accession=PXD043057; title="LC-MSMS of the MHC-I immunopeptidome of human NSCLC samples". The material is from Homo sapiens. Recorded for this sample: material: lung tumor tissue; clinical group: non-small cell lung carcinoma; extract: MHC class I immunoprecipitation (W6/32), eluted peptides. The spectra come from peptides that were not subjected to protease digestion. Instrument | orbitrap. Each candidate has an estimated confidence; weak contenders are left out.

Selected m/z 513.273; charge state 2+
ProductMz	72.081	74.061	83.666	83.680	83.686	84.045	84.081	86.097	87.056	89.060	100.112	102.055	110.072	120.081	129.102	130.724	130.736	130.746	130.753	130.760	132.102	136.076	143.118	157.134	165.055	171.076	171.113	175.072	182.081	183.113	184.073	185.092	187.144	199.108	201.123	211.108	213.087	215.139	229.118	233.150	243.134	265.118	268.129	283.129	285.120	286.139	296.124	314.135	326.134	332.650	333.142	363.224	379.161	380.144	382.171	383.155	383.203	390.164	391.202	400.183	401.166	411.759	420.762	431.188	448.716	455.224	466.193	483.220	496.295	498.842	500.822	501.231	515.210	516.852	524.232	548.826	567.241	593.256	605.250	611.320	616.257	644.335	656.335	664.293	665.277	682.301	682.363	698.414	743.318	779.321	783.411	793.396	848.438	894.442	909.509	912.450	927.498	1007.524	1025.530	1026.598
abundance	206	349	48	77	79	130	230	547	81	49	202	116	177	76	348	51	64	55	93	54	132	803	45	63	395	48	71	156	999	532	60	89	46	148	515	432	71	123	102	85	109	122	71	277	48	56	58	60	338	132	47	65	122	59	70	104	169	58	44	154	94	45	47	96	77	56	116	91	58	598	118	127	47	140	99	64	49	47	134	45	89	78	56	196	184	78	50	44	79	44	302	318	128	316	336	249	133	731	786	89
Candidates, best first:
1. IETADHARL - very likely, 90%
Modified residues: none; Theoretical neutral mass: 1024.5302 Da; Bonds covered: 6 of 8; From protein: Major vault protein (MVP, Q14764); Residues: 529-537; Protein's organism: Homo sapiens; Order taken from the database: H6-R8
Interpreted peaks:
mz,ion
74.061,Imm-T
84.045,Imm-E-H2O
86.097,Imm-L/I
102.055,Imm-E
110.072,Imm-H
132.102,y(1)+
215.139,a(2)+
243.134,b(2)+
383.203,y(7)-H2O++
496.295,y(4)+
611.320,y(5)+
682.363,y(6)+
783.411,y(7)+
894.442,b(8)+
912.450,y(8)+
1025.530,precursor+